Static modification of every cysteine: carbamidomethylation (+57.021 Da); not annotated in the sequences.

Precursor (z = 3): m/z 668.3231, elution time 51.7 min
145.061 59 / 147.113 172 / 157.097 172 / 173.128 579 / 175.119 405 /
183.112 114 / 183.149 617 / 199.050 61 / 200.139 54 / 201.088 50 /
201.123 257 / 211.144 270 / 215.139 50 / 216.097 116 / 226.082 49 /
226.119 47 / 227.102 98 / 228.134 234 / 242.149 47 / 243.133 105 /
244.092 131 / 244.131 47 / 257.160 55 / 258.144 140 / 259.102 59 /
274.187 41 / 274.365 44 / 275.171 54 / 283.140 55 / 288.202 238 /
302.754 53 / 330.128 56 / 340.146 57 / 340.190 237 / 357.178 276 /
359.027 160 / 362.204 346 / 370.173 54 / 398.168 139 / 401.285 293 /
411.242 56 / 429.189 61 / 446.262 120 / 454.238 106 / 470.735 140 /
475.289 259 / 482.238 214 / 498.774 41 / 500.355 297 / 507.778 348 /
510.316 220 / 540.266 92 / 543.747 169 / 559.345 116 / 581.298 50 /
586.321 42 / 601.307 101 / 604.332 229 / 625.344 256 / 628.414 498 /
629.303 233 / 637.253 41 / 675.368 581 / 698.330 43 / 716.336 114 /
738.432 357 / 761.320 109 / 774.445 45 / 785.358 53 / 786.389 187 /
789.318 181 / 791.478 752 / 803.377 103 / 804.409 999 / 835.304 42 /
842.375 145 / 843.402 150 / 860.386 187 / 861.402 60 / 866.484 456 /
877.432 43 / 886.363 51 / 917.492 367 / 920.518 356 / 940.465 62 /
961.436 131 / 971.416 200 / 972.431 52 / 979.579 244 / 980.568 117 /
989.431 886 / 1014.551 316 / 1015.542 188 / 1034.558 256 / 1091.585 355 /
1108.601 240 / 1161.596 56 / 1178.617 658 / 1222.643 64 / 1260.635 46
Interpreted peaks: 147.11 [y1] | 275.17 [y2] | 362.20 [y3] | 475.29 [y4] | 604.33 [y5] | 675.37 [y6] | 804.41 [y7] | 917.49 [y8] | 1014.55 [y9] | 507.78 [y9^2] | 201.12 [b2] | 482.24 [b5] | 629.30 [b6] | 716.34 [b7] | 803.38 [b8] | 860.39 [b9] | 989.43 [b10] | 543.75 [b11^2] | 257.16 [y2-H2O] | 258.14 [y2-NH3] | 586.32 [y5-H2O] | 786.39 [y7-H2O] | 498.77 [y9-H2O^2] | 183.11 [b2-H2O] | 698.33 [b7-H2O] | 785.36 [b8-H2O] | 842.38 [b9-H2O] | 971.42 [b10-H2O] | 173.13 [a2] | 454.24 [a5] | 601.31 [a6] | 961.44 [a10] | 330.13 [int EAE] | 340.19 [int EPL] | 429.19 [int SGHF] | 540.27 [int PLEAE]
Top hit: SLSGHFSSGEPLEAELSQK, 0.90
Chemical formula: C86H135N23O32; Intensity explained: 43%; Bond coverage: 15 of 18; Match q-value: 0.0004; Taxon: Drosophila melanogaster; Precursor neutral mass: 2001.947 Da

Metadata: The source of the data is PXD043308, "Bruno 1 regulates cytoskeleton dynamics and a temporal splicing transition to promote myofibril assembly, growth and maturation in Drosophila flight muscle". Material from Drosophila melanogaster was analysed. Recorded for this sample: material: flight muscle. Digested with trypsin. Fragmentation: HCD; instrument: Q Exactive HF.